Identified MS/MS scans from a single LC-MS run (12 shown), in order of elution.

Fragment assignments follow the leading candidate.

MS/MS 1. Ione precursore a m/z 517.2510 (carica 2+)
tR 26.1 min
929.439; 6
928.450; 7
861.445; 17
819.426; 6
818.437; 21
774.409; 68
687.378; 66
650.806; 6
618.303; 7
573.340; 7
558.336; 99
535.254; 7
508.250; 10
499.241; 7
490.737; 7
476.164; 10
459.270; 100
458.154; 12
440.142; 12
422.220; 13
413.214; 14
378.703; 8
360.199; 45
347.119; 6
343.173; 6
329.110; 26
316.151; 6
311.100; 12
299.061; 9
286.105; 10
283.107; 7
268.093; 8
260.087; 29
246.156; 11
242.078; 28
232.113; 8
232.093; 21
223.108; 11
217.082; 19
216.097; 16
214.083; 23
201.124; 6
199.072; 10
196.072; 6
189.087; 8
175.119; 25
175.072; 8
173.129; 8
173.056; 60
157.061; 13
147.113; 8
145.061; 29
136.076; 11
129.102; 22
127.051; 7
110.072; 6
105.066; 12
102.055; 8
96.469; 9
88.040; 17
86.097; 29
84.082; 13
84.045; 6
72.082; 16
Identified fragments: 175.119 y1+ +R, 246.156 y2+ +A, 360.199 y3+ +N, 459.270 y4+ +V, 558.336 y5+ +V, 687.378 y6+ +E, 774.409 y7+ +S, 861.445 y8+ +S, 173.056 b2+ +DG, 260.087 b3+ +S, 347.119 b4+ +S, 476.164 b5+ +E, 343.173 y3-NH3+, 378.703 y7-H2O++, 422.220 y8-H2O++, 242.078 b3-H2O+, 329.110 b4-H2O+, 458.154 b5-H2O+, 88.040 a1+, 145.061 a2+, 232.093 a3+, 157.061 int(SS-H2O), 175.072 int(SS), 189.087 int(SE-CO), 199.072 int(SE-H2O), 217.082 int(SE), 316.151 int(SEV), 72.082 immonium V, 84.045 immonium E-H2O, 102.055 immonium E
Ranking:
#1 DGSSEVVNAR (0.99)
Modifications: none
Protein match: Dihydrolipoyl dehydrogenase (WBGene00283307, A0A2A6BYH8)
Residues: 180-189
Species: Pristionchus pacificus
Measured neutral mass: 1032.487 Da

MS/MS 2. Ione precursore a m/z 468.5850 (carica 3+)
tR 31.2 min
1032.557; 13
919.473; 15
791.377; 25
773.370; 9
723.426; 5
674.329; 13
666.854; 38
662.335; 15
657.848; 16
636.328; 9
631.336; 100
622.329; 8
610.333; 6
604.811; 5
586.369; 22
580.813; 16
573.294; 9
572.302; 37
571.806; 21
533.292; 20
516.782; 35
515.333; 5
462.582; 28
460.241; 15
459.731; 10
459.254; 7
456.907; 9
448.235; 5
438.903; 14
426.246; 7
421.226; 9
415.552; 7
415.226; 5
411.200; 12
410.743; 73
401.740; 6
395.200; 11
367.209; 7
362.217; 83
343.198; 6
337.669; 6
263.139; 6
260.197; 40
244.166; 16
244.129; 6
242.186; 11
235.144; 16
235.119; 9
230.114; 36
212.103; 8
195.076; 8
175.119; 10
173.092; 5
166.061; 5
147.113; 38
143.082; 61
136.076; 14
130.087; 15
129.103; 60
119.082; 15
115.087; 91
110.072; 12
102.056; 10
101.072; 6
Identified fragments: 147.113 y1+ +K, 260.197 y2+ +I, 533.292 y5+ +GSE, 662.335 y6+ +E, 791.377 y7+ +E, 919.473 y8+ +K, 460.241 y8++, 1032.557 y9+ +L, 516.782 y9++, 580.813 y10++ +Q, 631.336 y11++ +T, 421.226 y11+++, 666.854 y12++ +A, 143.082 b2+ +AA, 244.129 b3+ +T, 129.103 y1-H2O+, 130.087 y1-NH3+, 242.186 y2-H2O+, 773.370 y7-H2O+, 571.806 y10-H2O++, 572.302 y10-NH3++, 622.329 y11-H2O++, 657.848 y12-H2O++, 115.087 a2+, 462.582 parent-H2O+++, 173.092 int(AT), 212.103 int(TQ-H2O), 230.114 int(TQ), 343.198 int(TQL), 101.072 immonium Q, 102.056 immonium E
Ranking:
#1 AATQLKEEGSEIK (0.99)
Modifications: none
Measured neutral mass: 1402.733 Da

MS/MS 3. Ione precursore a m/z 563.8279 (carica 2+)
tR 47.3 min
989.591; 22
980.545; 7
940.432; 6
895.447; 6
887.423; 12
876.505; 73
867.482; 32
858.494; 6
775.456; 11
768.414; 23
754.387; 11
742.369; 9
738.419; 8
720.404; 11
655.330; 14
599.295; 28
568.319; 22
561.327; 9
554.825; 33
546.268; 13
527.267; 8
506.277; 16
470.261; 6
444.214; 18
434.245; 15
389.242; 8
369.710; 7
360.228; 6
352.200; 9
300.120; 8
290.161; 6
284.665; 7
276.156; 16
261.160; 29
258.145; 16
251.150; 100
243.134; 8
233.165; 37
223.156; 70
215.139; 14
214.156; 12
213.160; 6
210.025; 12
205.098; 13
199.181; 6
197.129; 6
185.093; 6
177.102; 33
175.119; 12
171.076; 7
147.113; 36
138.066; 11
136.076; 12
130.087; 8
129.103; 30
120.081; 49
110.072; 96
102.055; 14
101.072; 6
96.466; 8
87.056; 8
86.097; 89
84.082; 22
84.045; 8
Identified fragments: 147.113 y1+ +K, 276.156 y2+ +E, 389.242 y3+ +L, 561.327 y5+ +AT, 775.456 y7+ +TI, 876.505 y8+ +T, 989.591 y9+ +L, 251.150 b2+ +HL, 352.200 b3+ +T, 738.419 b7+, 369.710 b7++, 980.545 b9+ +LE, 129.103 y1-H2O+, 130.087 y1-NH3+, 258.145 y2-H2O+, 858.494 y8-H2O+, 720.404 b7-H2O+, 223.156 a2+, 554.825 parent-H2O++, 197.129 int(LT-H2O), 215.139 int(LT), 243.134 int(LE), 84.045 immonium E-H2O, 84.082 immonium K-NH3, 86.097 immonium L/I, 102.055 immonium E, 110.072 immonium H
Ranking:
#1 HLTTIATLEK (0.99)
Modifications: none
Protein match: Myo-1 (WBGene00117765, A0A2A6B5H4)
Residues: 1384-1393
Species: Pristionchus pacificus
Measured neutral mass: 1125.641 Da

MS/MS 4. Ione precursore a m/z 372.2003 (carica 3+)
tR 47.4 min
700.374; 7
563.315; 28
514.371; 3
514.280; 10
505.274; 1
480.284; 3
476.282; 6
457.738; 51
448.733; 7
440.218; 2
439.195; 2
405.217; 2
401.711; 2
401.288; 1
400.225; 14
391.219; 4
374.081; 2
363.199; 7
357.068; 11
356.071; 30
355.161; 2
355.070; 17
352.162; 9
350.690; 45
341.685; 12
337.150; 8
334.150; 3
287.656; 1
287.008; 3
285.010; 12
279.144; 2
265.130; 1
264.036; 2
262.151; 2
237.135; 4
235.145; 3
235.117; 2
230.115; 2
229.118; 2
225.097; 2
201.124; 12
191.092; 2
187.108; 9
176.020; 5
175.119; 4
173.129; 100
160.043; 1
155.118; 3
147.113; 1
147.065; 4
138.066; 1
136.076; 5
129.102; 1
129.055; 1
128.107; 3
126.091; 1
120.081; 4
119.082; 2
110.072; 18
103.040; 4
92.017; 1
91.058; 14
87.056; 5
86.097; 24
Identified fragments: 175.119 y1+ +R, 262.151 y2+ +S, 363.199 y3+ +T, 476.282 y4+ +I, 563.315 y5+ +S, 700.374 y6+ +H, 350.690 y6++, 400.225 y7++ +V, 457.738 y8++ +D, 514.280 y9++ +L, 201.124 b2+ +SL, 341.685 y6-H2O++, 391.219 y7-H2O++, 448.733 y8-H2O++, 505.274 y9-H2O++, 173.129 a2+, 225.097 int(HS), 229.118 int(LD), 237.135 int(VH), 352.162 int(DVH), 439.195 int(DVHS), 86.097 immonium L/I, 110.072 immonium H
Ranking:
#1 SLDVHSITSR (0.99)
Modifications: none
Protein match: glucuronosyltransferase (WBGene00277480, A0A2A6CTE9)
Species: Pristionchus pacificus
Measured neutral mass: 1113.579 Da

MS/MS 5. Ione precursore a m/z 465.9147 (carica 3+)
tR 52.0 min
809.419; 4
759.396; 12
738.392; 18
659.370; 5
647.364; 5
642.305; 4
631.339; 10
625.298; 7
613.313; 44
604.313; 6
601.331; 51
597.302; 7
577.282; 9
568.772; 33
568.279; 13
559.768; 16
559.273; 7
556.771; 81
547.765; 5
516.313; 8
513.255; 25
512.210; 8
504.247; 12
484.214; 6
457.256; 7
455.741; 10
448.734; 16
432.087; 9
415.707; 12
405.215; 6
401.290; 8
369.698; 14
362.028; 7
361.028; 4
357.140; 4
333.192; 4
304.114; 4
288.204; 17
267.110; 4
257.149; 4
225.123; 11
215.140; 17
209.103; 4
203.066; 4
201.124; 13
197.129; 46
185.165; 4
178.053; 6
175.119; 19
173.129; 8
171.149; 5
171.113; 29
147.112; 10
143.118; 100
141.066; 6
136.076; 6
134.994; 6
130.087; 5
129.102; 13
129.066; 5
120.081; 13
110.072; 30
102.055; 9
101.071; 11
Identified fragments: 175.119 y1+ +R, 288.204 y2+ +L, 601.331 y5+ +PES, 738.392 y6+ +H, 369.698 y6++, 405.215 y7++ +A, 455.741 y8++ +T, 513.255 y9++ +D, 556.771 y10++ +S, 613.313 y11++ +I, 171.113 b2+ +GI, 504.247 y9-H2O++, 547.765 y10-H2O++, 604.313 y11-H2O++, 143.118 a2+, 173.129 int(IS-CO), 201.124 int(IS), 203.066 int(SD), 209.103 int(AH), 304.114 int(SDT), 102.055 immonium E, 110.072 immonium H
Ranking:
#1 GIISDTAHPESLR (0.99)
Modifications: none
Protein match: Ketn-1 (WBGene00115220, A0A2A6C1B7)
Residues: 1984-1996
Species: Pristionchus pacificus
Measured neutral mass: 1394.722 Da

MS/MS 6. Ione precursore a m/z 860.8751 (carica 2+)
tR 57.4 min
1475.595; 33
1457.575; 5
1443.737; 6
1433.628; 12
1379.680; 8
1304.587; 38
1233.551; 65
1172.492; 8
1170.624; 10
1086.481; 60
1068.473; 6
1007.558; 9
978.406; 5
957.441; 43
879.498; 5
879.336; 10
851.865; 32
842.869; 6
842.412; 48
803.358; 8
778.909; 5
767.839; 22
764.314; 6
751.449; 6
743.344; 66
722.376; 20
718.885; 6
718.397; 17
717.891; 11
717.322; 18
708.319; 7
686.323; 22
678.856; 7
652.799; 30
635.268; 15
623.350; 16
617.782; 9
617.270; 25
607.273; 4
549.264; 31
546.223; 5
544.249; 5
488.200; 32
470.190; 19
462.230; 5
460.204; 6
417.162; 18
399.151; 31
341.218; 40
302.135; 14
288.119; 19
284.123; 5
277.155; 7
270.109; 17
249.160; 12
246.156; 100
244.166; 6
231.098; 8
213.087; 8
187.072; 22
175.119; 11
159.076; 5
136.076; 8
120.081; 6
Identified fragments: 175.119 y1+ +R, 246.156 y2+ +A, 462.230 y4+ +TD, 549.264 y5+ +S, 686.323 y6+ +H, 743.344 y7+ +G, 842.412 y8+ +V, 957.441 y9+ +D, 1086.481 y10+ +E, 1233.551 y11+ +F, 1304.587 y12+ +A, 652.799 y12++, 1433.628 y13+ +E, 717.322 y13++, 767.839 y14++ +T, 803.358 y15++ +A, 187.072 b2+ +DA, 288.119 b3+ +T, 417.162 b4+ +E, 488.200 b5+ +A, 635.268 b6+ +F, 764.314 b7+ +E, 879.336 b8+ +D, 978.406 b9+ +V, 1172.492 b11+ +GH, 1475.595 b14+ +STD, 1068.473 y10-H2O+, 708.319 y13-H2O++, 270.109 b3-H2O+, 399.151 b4-H2O+, 470.190 b5-H2O+, 1457.575 b14-H2O+, 159.076 a2+, 460.204 a5+, 607.273 a6+, 851.865 parent-H2O++, 213.087 int(TE-H2O), 231.098 int(TE), 284.123 int(ATE-H2O), 302.135 int(ATE), 120.081 immonium F
Ranking:
#1 DATEAFEDVGHSTDAR (0.99)
Modifications: none
Protein match: Endoplasmic reticulum-Golgi intermediate compartment protein 3 (WBGene00113262, A0A2A6BET3)
Residues: 52-67
Species: Pristionchus pacificus
Measured neutral mass: 1719.736 Da

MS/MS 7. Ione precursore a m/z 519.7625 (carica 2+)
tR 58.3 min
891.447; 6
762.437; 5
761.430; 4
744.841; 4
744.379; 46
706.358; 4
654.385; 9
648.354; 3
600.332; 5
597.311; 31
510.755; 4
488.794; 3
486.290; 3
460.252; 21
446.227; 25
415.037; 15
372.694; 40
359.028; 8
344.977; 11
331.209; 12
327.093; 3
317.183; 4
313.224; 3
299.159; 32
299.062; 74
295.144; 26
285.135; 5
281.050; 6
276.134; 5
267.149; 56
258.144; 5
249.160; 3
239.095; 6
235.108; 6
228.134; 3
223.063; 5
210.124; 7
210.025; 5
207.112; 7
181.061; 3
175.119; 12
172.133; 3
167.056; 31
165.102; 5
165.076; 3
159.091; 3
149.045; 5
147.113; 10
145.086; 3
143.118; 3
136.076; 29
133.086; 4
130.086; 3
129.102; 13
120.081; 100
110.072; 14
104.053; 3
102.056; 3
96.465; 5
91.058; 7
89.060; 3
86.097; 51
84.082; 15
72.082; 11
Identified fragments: 175.119 y1+ +R, 331.209 y3+ +GV, 460.252 y4+ +E, 597.311 y5+ +H, 299.159 y5++, 744.379 y6+ +F, 372.694 y6++, 891.447 y7+ +F, 446.227 y7++, 295.144 b2+ +FF, 267.149 a2+, 510.755 parent-H2O++, 285.135 int(FH), 72.082 immonium V, 102.056 immonium E, 110.072 immonium H, 120.081 immonium F
Ranking:
#1 FFFHEGVR (0.99)
Modifications: none
Protein match: Imb-3 (WBGene00111233, A0A454XY89)
Residues: 713-720
Species: Pristionchus pacificus
Measured neutral mass: 1037.510 Da

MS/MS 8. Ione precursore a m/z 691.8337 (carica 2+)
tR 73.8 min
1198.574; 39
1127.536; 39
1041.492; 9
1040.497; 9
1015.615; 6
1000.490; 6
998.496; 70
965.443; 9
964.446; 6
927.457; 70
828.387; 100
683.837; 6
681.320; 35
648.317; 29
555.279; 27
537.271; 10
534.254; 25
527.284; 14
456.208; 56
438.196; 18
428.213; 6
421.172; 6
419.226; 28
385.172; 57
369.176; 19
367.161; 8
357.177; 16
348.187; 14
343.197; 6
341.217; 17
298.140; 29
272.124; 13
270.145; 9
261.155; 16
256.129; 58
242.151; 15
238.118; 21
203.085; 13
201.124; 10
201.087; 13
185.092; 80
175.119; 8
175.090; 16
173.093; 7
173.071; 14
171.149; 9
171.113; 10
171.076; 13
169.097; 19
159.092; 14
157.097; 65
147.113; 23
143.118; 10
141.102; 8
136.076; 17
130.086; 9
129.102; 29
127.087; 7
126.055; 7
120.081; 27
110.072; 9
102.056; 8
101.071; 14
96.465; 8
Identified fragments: 147.113 y1+ +K, 261.155 y2+ +N, 348.187 y3+ +S, 419.226 y4+ +A, 534.254 y5+ +D, 681.320 y6+ +F, 828.387 y7+ +F, 927.457 y8+ +V, 998.496 y9+ +A, 1127.536 y10+ +E, 1198.574 y11+ +A, 648.317 y12++ +P, 185.092 b2+ +SP, 256.129 b3+ +A, 385.172 b4+ +E, 456.208 b5+ +A, 555.279 b6+ +V, 964.446 b9+ +FFD, 129.102 y1-H2O+, 130.086 y1-NH3+, 238.118 b3-H2O+, 367.161 b4-H2O+, 438.196 b5-H2O+, 537.271 b6-H2O+, 157.097 a2+, 357.177 a4+, 428.213 a5+, 527.284 a6+, 141.102 int(PA-CO), 143.118 int(AV-CO), 169.097 int(PA), 171.113 int(AV), 173.093 int(AE-CO), 201.087 int(AE), 272.124 int(AEA), 298.140 int(PAE), 369.176 int(PAEA), 421.172 int(FDAS), 102.056 immonium E, 120.081 immonium F
Ranking:
#1 SPAEAVFFDASNK (0.99)
Modifications: none
Measured neutral mass: 1381.653 Da

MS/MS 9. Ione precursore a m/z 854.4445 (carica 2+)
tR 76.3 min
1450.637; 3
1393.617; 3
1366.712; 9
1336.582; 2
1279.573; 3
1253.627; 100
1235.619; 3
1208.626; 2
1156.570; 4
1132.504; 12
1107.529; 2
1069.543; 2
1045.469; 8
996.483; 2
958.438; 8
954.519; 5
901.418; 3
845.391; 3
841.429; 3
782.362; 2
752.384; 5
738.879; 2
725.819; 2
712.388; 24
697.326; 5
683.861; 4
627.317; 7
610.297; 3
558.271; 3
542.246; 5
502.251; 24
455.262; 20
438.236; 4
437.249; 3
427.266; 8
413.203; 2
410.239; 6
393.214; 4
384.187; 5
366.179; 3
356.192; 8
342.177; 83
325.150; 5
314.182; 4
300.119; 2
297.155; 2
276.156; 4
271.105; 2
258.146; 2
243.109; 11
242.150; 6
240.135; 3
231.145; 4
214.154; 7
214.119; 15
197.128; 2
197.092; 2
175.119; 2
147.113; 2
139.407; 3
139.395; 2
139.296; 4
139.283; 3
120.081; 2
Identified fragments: 147.113 y1+ +K, 276.156 y2+ +E, 502.251 y4+ +PE, 712.388 y6+ +PL, 841.429 y7+ +E, 954.519 y8+ +L, 1069.543 y9+ +D, 1156.570 y10+ +S, 1253.627 y11+ +P, 627.317 y11++, 1366.712 y12+ +L, 683.861 y12++, 214.119 b2+ +VN, 342.177 b3+ +Q, 455.262 b4+ +L, 258.146 y2-H2O+, 1235.619 y11-H2O+, 738.879 y13-H2O++, 197.092 b2-NH3+, 325.150 b3-NH3+, 437.249 b4-H2O+, 438.236 b4-NH3+, 314.182 a3+, 427.266 a4+, 214.154 int(QL-CO), 242.150 int(QL), 243.109 int(NQ), 300.119 int(PSD), 356.192 int(NQL), 413.203 int(LPSD), 542.246 int(PSDLE)
Ranking:
#1 VNQLPSDLEPLPEEK (0.99)
Modifications: none
Protein match: Uncharacterized protein (WBGene00096231, A0A8R1Y9X9)
Residues: 435-449
Species: Pristionchus pacificus
Measured neutral mass: 1706.874 Da
Likely co-fragmented peptide: GSLGGGFSSGGFSGGSFSR, 2+, precursor 854.39. Ions: 175.119 y1+, 610.297 y6+, 697.326 y7+, 901.418 y9+, 958.438 y10+, 1045.469 y11+, 1132.504 y12+, 1279.573 y13+, 1393.617 y15+, 1450.637 y16+

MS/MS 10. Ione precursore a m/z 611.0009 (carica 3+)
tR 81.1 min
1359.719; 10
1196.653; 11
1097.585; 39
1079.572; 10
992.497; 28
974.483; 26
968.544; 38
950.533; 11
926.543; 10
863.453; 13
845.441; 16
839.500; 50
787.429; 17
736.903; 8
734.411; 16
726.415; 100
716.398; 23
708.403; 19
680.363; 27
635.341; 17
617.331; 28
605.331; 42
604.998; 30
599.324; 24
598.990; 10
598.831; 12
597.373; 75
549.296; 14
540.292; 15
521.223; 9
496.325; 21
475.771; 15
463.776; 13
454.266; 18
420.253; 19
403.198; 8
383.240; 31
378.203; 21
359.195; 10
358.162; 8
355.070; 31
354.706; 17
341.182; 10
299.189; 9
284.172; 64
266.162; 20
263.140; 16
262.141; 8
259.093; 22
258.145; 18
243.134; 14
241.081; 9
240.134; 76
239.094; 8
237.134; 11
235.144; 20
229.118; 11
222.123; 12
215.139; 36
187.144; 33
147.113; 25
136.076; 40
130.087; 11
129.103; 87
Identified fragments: 147.113 y1+ +K, 284.172 y2+ +H, 383.240 y3+ +V, 496.325 y4+ +L, 597.373 y5+ +T, 299.189 y5++, 726.415 y6+ +E, 839.500 y7+ +L, 420.253 y7++, 968.544 y8+ +E, 1097.585 y9+ +E, 549.296 y9++, 1196.653 y10+ +V, 598.831 y10++, 1359.719 y11+ +Y, 680.363 y11++, 736.903 y12++ +I, 787.429 y13++ +T, 258.145 b2+ +EK, 359.195 b3+ +T, 635.341 b5+ +IY, 734.411 b6+ +V, 863.453 b7+ +E, 992.497 b8+ +E, 129.103 y1-H2O+, 130.087 y1-NH3+, 266.162 y2-H2O+, 708.403 y6-H2O+, 354.706 y6-H2O++, 950.533 y8-H2O+, 475.771 y8-H2O++, 1079.572 y9-H2O+, 540.292 y9-H2O++, 240.134 b2-H2O+, 341.182 b3-H2O+, 454.266 b4-H2O+, 617.331 b5-H2O+, 716.398 b6-H2O+, 845.441 b7-H2O+, 974.483 b8-H2O+, 604.998 parent-H2O+++, 605.331 parent-NH3+++, 187.144 int(TI-CO), 215.139 int(TI), 229.118 int(VE), 235.144 int(YV-CO), 237.134 int(VH), 241.081 int(EE-H2O), 243.134 int(EL), 259.093 int(EE), 263.140 int(YV), 358.162 int(VEE), 378.203 int(TIY), 521.223 int(YVEE), 136.076 immonium Y
Ranking:
#1 EKTIYVEELETLVHK (0.99)
Modifications: none
Measured neutral mass: 1829.981 Da

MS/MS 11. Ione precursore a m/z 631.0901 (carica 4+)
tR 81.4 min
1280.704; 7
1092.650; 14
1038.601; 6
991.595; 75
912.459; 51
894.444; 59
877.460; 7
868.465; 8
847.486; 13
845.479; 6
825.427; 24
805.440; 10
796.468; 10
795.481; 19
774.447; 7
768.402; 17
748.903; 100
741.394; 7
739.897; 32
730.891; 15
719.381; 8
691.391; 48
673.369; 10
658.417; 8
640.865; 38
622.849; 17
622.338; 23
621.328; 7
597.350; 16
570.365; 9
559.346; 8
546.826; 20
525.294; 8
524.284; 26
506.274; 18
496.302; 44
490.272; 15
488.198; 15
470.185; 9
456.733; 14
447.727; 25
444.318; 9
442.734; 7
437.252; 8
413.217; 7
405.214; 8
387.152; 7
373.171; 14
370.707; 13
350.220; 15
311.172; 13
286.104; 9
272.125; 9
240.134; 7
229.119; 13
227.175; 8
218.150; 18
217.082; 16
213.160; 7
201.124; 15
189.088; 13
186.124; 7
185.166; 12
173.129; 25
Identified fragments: 218.150 y2+ +AK, 444.318 y4+ +LL, 559.346 y5+ +D, 658.417 y6+ +V, 795.481 y7+ +H, 991.595 y9+ +PV, 496.302 y9++, 1092.650 y10+ +T, 546.826 y10++, 597.350 y11++ +T, 640.865 y12++ +S, 691.391 y13++ +T, 748.903 y14++ +D, 805.440 y15++ +I, 213.160 b2+ +VI, 350.220 b3+ +H, 437.252 b4+ +S, 524.284 b5+ +S, 311.172 b6++ +P, 768.402 b7+ +F, 825.427 b8+ +G, 413.217 b8++, 912.459 b9+ +S, 456.733 b9++, 201.124 y2-NH3+, 739.897 y14-H2O++, 868.465 y17-H2O++, 506.274 b5-H2O+, 894.444 b9-H2O+, 447.727 b9-H2O++, 185.166 a2+, 189.088 int(TS), 217.082 int(DT), 227.175 int(LL), 229.119 int(ID), 272.125 int(SSP), 373.171 int(GSID), 405.214 int(FGSI)
Ranking:
#1 VIHSSPFGSIDTSTTPVHVDLLAK (0.99)
Modifications: none
Protein match: Acr-14 (WBGene00114769, A0A2A6CIV9)
Residues: 2-25
Species: Pristionchus pacificus
Measured neutral mass: 2520.331 Da

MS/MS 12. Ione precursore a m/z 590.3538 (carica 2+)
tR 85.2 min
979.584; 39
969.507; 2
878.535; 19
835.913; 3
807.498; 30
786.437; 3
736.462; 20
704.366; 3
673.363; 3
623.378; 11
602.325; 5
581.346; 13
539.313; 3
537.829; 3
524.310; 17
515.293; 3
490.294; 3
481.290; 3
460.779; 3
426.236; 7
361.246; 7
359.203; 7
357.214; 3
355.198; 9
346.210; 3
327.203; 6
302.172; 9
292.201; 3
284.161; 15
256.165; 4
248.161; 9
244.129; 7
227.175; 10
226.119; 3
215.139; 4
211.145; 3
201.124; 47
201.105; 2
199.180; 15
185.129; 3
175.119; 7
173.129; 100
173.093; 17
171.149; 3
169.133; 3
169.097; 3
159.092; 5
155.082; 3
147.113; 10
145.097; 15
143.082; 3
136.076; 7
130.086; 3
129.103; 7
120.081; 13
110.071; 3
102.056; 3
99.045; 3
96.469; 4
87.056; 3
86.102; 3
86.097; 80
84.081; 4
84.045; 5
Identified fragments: 147.113 y1+ +K, 248.161 y2+ +T, 361.246 y3+ +L, 524.310 y4+ +Y, 623.378 y5+ +V, 736.462 y6+ +L, 807.498 y7+ +A, 878.535 y8+ +A, 979.584 y9+ +T, 490.294 y9++, 201.124 b2+ +SL, 302.172 b3+ +T, 129.103 y1-H2O+, 130.086 y1-NH3+, 481.290 y9-H2O++, 537.829 y10-H2O++, 284.161 b3-H2O+, 355.198 b4-H2O+, 426.236 b5-H2O+, 173.129 a2+, 581.346 parent-H2O++, 143.082 int(AA), 145.097 int(TA-CO), 155.082 int(TA-H2O), 173.093 int(TA), 185.129 int(AL), 215.139 int(LT), 226.119 int(TAA-H2O), 244.129 int(TAA), 256.165 int(AAL), 357.214 int(LTAA), 84.081 immonium K-NH3, 86.097 immonium L/I, 136.076 immonium Y
Ranking:
#1 SLTAALVYLTK (0.99)
Modifications: none
Protein match: Dynein heavy chain, cytoplasmic (WBGene00100756, A0A2A6BMW6)
Residues: 1683-1693
Species: Pristionchus pacificus
Measured neutral mass: 1178.693 Da

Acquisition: Species listed for the study: Caenorhabditis briggsae and Pristionchus pacificus. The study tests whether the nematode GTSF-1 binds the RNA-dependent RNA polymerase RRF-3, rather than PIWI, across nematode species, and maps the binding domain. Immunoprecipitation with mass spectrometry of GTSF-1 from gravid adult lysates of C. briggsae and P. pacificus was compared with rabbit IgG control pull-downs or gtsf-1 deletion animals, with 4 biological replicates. Sample conditions: material: whole animals (gravid adults); genotype: wild type; treatment: IgG control (rabbit IgG); time: adult; extract: immunoprecipitation. Proteins were proteolysed with trypsin. The mass spectrometer used was Q Exactive Plus, with HCD as the fragmentation method.